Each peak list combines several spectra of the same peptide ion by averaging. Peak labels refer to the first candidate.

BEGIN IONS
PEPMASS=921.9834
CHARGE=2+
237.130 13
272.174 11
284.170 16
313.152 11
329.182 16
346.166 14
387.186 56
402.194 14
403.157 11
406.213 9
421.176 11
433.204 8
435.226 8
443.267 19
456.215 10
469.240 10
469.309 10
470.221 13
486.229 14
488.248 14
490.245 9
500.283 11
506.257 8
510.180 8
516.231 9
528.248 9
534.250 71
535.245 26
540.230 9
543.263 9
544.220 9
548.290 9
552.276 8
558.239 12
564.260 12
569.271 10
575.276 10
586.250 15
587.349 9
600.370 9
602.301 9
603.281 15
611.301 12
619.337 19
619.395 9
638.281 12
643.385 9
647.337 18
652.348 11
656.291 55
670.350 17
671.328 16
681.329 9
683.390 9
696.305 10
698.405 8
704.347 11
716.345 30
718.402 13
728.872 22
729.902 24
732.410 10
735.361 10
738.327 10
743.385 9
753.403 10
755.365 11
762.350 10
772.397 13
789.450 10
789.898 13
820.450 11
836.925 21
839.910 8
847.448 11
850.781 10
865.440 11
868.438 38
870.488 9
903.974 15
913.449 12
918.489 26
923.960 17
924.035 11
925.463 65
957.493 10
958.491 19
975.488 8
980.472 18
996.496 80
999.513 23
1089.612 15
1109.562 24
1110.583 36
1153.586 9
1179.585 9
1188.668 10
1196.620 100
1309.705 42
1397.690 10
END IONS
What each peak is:
ion	m/z
y11	1196.62
y9	996.50
b5	534.25
y8	925.46
b4	387.19
y5	656.29
y12	1309.71
y7	868.44
b7-18	716.35
b9	918.49
b5 M+1	535.25
y10	1109.56
y13^2	728.87
y15^2	836.93
a6	619.34
b6	647.34
y2	284.17
internal SLAG	329.18
y14^2	772.40
y5-18	638.28
prec-17^2	913.45
b8	847.45
y6	755.37
y16^2	865.44
b10-18	957.49
y6-17	738.33
y9-17^2	490.25
y11-17	1179.59
b5-18	516.23
b16-18^2	839.91
internal SFIS	435.23
b10	975.49
a5	506.26
Rank 1: LGESFISLAGIVENEHK
Confidence in the match: very strong, 99%
Residues whose order the peaks leave open: E13-E15, H16-K17

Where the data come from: The biological material was derived from Zea mays. Dissociation method: CID.